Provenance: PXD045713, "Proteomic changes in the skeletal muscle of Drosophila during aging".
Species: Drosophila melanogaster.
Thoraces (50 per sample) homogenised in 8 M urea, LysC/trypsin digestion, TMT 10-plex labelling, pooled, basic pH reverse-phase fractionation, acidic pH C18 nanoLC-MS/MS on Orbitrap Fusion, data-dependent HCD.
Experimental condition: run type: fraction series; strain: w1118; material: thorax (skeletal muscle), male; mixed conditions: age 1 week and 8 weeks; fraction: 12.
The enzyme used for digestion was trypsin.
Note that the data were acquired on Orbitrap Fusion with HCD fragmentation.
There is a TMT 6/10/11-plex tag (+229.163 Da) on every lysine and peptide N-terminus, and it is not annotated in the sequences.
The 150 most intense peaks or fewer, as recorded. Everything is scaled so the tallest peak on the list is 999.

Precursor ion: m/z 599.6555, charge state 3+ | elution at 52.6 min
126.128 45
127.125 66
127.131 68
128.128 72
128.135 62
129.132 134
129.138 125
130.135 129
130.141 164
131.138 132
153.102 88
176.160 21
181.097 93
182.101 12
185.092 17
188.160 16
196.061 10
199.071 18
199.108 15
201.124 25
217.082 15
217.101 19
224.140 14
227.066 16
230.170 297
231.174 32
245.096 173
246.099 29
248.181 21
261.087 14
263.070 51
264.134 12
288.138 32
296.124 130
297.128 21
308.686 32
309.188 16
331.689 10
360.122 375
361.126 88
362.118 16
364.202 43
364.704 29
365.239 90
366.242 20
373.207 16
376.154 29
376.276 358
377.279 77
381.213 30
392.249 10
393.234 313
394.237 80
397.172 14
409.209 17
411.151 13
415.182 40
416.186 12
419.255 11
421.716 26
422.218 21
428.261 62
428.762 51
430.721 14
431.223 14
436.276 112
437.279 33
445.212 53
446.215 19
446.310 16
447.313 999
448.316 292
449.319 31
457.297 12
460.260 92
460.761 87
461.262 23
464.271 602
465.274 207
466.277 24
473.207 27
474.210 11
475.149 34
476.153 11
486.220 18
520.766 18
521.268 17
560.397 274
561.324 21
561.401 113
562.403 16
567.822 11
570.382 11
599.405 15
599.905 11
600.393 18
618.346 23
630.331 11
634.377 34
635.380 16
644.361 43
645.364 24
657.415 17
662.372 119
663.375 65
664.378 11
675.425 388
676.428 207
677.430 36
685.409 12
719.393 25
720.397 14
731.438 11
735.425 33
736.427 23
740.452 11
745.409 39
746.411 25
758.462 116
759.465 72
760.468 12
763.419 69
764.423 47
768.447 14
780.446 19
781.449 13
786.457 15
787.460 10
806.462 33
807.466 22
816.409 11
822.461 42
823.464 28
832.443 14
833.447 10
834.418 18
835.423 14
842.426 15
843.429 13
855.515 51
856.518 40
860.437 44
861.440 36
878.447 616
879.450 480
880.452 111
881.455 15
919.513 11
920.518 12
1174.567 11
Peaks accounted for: 376.276 (y1), 447.313 (y2), 560.397 (y3), 675.425 (y4), 822.461 (y5), 919.513 (y6), 460.260 (y6²⁺), 393.234 (b1), 464.271 (b2), 561.324 (b3), 662.372 (b4), 763.419 (b5), 878.447 (b6), 657.415 (y4-H2O), 758.462 (y5-CH4SO), 855.515 (y6-CH4SO), 428.261 (y6-CH4SO²⁺), 644.361 (b4-H2O), 745.409 (b5-H2O), 860.437 (b6-H2O), 365.239 (a1), 436.276 (a2), 634.377 (a4), 735.425 (a5), 181.097 (internal-PT-H2O), 199.071 (internal-TD-H2O), 199.108 (internal-PT), 217.082 (internal-TD), 217.101 (internal-PM[Oxidation]-CO), 245.096 (internal-PM[Oxidation]), 263.070 (internal-M[Oxidation]D), 360.122 (internal-DPM[Oxidation]), 376.154 (internal-M[Oxidation]DI), 415.182 (internal-PTTD), 473.207 (internal-PM[Oxidation]DI), 475.149 (internal-DPM[Oxidation]D), 230.170 (tag ion), 126.128 (reporter), 127.125 (reporter), 127.131 (reporter), 128.128 (reporter), 128.135 (reporter), 129.132 (reporter), 129.138 (reporter), 130.135 (reporter), 130.141 (reporter), 131.138 (reporter), 182.101 (internal-PT-H2O iso1), 231.174 (tag ion iso1), 246.099 (internal-PM[Oxidation] iso1), 361.126 (internal-DPM[Oxidation] iso1), 366.242 (a1 iso1), 377.279 (y1 iso1), 394.237 (b1 iso1), 416.186 (internal-PTTD iso1), 428.762 (y6-CH4SO²⁺ iso1), 437.279 (a2 iso1), 448.316 (y2 iso1), 449.319 (y2 iso2), 460.761 (y6²⁺ iso1), 461.262 (y6²⁺ iso2), 465.274 (b2 iso1), 466.277 (b2 iso2), 474.210 (internal-PM[Oxidation]DI iso1), 476.153 (internal-DPM[Oxidation]D iso1), 561.401 (y3 iso1), 562.403 (y3 iso2), 635.380 (a4 iso1), 645.364 (b4-H2O iso1), 663.375 (b4 iso1), 664.378 (b4 iso2), 676.428 (y4 iso1), 677.430 (y4 iso2), 736.427 (a5 iso1), 746.411 (b5-H2O iso1), 759.465 (y5-CH4SO iso1), 760.468 (y5-CH4SO iso2), 764.423 (b5 iso1), 823.464 (y5 iso1), 856.518 (y6-CH4SO iso1), 861.440 (b6-H2O iso1), 879.450 (b6 iso1), 880.452 (b6 iso2), 881.455 (b6 iso3), 920.518 (y6 iso1)
Leading candidate: YAPTTDPM[Oxidation]DIAK
Match confidence: 0.99
Formula: C74[13C]8H131N15[15N]2O25S
Precursor mass error: +0.8 ppm
Bonds covered: 11 of 11